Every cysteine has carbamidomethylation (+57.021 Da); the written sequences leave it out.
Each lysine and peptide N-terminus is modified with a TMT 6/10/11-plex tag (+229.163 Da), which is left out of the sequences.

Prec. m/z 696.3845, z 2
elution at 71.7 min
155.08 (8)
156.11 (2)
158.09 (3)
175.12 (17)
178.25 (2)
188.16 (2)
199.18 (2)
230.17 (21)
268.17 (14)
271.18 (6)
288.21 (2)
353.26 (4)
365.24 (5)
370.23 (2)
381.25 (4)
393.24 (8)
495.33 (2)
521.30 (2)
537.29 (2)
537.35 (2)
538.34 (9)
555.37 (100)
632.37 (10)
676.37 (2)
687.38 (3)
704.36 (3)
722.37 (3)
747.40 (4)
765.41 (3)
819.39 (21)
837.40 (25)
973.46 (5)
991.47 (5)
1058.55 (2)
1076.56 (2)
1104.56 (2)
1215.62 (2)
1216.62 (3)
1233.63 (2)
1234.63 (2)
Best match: not identified
Observed mass: 1390.754 Da

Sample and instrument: In terms of species, the sample is from Desulfitobacterium hafniense DCB-2. Sample details: strain: DCB-2; material: cells; extract: OFF-Gel peptide fraction; fraction: 04. The proteins were cleaved with trypsin. Fragmentation was carried out by HCD, with Orbitrap Fusion Lumos as the instrument.